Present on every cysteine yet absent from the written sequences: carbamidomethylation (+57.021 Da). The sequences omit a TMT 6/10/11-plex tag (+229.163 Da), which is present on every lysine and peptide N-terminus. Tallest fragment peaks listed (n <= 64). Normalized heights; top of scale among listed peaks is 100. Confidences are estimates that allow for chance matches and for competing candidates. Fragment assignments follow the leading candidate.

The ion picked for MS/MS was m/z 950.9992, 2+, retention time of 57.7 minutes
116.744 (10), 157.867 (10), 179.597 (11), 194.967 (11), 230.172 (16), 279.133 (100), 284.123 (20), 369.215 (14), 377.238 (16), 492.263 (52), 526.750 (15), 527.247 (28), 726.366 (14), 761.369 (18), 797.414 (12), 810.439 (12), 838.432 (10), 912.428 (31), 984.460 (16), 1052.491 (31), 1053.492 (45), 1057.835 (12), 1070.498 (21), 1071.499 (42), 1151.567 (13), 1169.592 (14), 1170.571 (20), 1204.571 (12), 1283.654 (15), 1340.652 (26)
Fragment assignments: y(2) = 279.133; b(1) = 377.238; b(2) = 492.263; b(4) = 726.366; b(6) = 912.428; b(8) = 1070.498; b(8)-H2O = 1052.491
Sequences that fit:
* FDSFADASVLGVLAPY (confidence 0.90)
Error: +0.9 ppm; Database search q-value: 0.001; Species: Homo sapiens; Measured neutral mass: 1899.984 Da

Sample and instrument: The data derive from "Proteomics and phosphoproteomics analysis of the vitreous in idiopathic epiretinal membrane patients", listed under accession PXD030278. The material is from Homo sapiens. The study characterizes the vitreous proteome and phosphoproteome of patients with idiopathic epiretinal membrane, compared with patients with idiopathic macular hole as controls, to find fibrosis-related biomarkers and therapeutic targets. Samples were TMT-labelled and pooled, with parallel reaction monitoring used for verification. The proteins had been digested by trypsin. Spectra were recorded on Orbitrap Exploris 480 using HCD fragmentation.